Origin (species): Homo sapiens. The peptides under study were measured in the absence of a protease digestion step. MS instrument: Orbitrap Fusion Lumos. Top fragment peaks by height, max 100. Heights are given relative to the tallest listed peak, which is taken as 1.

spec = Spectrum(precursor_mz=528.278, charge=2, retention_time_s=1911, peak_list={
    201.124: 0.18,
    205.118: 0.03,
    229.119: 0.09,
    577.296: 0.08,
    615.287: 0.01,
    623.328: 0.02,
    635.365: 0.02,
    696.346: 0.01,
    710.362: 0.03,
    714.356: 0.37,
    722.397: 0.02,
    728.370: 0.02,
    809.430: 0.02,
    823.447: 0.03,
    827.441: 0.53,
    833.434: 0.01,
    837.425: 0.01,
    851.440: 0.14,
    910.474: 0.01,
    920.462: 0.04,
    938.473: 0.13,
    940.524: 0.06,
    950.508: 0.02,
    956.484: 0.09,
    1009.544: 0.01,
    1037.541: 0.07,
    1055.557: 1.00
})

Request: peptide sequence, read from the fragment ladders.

The precursor ion (m/z 528.278, charge 2+) has a neutral mass of 1054.541 Da.

With water plus a proton (19.018) as the starting point, the y ladder from the C-terminus reads:
y2 205.118: +186.100 = a gap, perhaps S + V
y? 577.296: +372.178 = possibly W + W
y? 714.356: +137.060 = H
y? 827.441: +113.085 = L/I
y? 940.524: +113.083 = L/I
Final y -> MH+: 115.02 = D

Reading the b ions from the N-terminus, with a proton (1.007) as the start:
b2 229.119: +228.112 = a gap, perhaps D + L/I, or E + V, or M + P
b? 635.365: +406.246 = an unresolved gap
b? 722.397: +87.032 = S
b? 851.440: +129.043 = E
b? 938.473: +87.033 = S
Beyond the last b ion, up to the whole peptide (MH+, less water): 99.07 = V

Across the two ladders, b 635.365 to the complement of y 577.296: 156.11 = R

DILHRSESV is the matched peptide, and its calculated mass is 1054.541 Da. Telling L from I takes more than these masses.

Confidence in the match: secure
Annotated peaks: y2 (205.118), y5 (577.296), y6 (714.356), y7 (827.441), y8 (940.524), b2 (229.119), b5 (635.365), b6 (722.397), b7 (851.440), b8 (938.473), y6-H2O (696.346), y7-H2O (809.430), b7-H2O (833.434), b8-H2O (920.462), a2 (201.124), a7 (823.447), a8 (910.474), p (1055.557)